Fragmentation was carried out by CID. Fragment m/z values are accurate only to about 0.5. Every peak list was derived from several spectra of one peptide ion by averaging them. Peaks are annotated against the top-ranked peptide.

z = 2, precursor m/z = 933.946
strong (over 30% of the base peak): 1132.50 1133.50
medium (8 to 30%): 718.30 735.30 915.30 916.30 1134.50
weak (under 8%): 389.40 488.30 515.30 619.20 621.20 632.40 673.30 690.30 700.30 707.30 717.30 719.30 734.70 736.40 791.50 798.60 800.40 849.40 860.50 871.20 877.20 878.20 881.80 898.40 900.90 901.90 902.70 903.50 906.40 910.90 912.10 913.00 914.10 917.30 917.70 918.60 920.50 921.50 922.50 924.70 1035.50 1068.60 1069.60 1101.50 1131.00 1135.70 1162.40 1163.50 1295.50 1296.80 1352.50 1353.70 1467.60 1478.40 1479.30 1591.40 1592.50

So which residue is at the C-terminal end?
That is arginine (R).

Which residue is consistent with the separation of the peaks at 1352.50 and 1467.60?
Observed difference: 115.10. Matching residue: aspartate (D). Residue mass: 115.03.

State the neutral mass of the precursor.
1865.877 Da. Working: subtract the proton mass 1.00728 from the m/z, then multiply by 2.

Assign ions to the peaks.
y3 +ITR (389.40), y4 +V (488.30), y7 +DM(+15.99)V (849.40), y8 +W (1035.50), y9 +P (1132.50), y10 +Y (1295.50), y11 +G (1352.50), y12 +D (1467.60), y13²⁺ +N (791.50), b4 (515.30), b6 +GY (735.30), b6-NH3 (718.30), a6 (707.30), b6-NH3 13C (719.30), b6 13C (736.40), y11 13C (1353.70)

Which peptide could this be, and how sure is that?
VWNDGYPWDM(+15.99)VVITR (0.99)

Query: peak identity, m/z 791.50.
m/z 791.50: y13²⁺, the last 13 residues (NDGYPWDMVVITR), charge 2+.

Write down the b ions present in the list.
b4 and b6.